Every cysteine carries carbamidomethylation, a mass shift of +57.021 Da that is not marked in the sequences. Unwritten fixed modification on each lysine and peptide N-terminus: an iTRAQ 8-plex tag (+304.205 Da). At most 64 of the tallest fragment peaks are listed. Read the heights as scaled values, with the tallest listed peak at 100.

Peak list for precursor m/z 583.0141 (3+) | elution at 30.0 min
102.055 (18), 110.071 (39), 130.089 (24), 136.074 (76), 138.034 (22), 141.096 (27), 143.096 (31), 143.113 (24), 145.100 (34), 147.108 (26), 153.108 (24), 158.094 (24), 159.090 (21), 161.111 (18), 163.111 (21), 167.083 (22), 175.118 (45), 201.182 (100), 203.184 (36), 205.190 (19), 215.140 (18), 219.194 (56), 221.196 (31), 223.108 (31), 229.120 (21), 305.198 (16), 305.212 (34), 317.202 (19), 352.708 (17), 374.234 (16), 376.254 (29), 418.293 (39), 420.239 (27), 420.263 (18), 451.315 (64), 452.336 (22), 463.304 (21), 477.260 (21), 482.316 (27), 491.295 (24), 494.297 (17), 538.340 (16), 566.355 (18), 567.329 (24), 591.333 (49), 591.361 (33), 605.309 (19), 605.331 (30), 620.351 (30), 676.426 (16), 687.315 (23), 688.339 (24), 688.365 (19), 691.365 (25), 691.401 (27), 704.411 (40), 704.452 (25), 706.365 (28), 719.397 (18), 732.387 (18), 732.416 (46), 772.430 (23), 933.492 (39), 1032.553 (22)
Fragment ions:
- 175.118: y(1) +R
- 732.387: y(8)
- 376.254: b(1) +A
- 591.333: b(3) +TN
- 704.411: b(4) +I
- 158.094: y(1)-NH3
- 676.426: a(4)
Best match: ATNILVVGATGTLGR (prob. 60%)
Observed mass: 1746.020 Da

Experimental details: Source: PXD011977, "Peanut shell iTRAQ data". The sample material stems from Arachis hypogaea. Recorded for this sample: run type: fraction series; material: shell; extract: high-pH reversed-phase peptide fraction; itraq channels: mixed treatment conditions. Peptides were produced with trypsin as the protease. For these measurements the instrument was TripleTOF 5600.